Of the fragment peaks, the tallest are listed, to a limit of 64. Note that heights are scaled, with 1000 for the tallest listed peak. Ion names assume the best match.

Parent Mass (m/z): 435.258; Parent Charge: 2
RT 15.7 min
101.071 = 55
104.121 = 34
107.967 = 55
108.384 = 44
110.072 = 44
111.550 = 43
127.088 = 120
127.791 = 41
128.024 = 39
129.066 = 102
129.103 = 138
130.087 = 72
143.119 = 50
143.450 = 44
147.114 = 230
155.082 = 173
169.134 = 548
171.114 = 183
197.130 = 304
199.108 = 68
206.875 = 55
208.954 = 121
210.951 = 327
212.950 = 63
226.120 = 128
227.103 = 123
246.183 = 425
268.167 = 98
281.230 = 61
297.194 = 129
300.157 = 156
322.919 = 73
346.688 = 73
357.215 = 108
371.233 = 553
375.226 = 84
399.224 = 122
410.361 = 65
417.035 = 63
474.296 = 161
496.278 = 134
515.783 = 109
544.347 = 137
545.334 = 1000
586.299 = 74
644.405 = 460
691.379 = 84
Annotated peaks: 147.114 y1 +K, 246.183 y2 +V, 375.226 y3 +Q(deam), 474.296 y4 +V, 545.334 y5 +A, 644.405 y6 +V, 371.233 y7^2+ +P, 129.066 b2 +AG, 226.120 b3 +P, 129.103 y1-18, 130.087 y1-17, 357.215 y3-18, 101.071 a2, 127.088 internal GP-28, 143.119 internal VA-28, 155.082 internal GP, 169.134 internal PV-28, 171.114 internal VA, 197.130 internal PV, 268.167 internal PVA, 300.157 internal AVQ(deam), 399.224 internal VAVQ(deam), 496.278 internal PVAVQ(deam)
Potential peptides:
#1 AGPVAVQ(deam)VK, high, 99%
PTMs: deamidation on Q7 | Formula: C39H68N10O12 | Monoisotopic mass: 868.5018 Da | Share of listed intensity explained: 73% | Species: Homo sapiens | Precursor neutral mass: 868.501 Da | Order not fixed by the main ion series: A1-G2

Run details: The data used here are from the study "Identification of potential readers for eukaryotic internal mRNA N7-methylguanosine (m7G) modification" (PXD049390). The biological source of the sample is Homo sapiens. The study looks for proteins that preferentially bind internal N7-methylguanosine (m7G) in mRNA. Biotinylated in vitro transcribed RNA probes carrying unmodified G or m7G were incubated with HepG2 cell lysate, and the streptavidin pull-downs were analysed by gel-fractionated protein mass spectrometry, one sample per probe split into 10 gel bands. Sample details: strain: HepG2; material: cell lysate; extract: biotinylated RNA probe streptavidin pull-down; fraction: gel band 01. Proteins were subjected to digestion with trypsin. Which instrument? Orbitrap Fusion Lumos.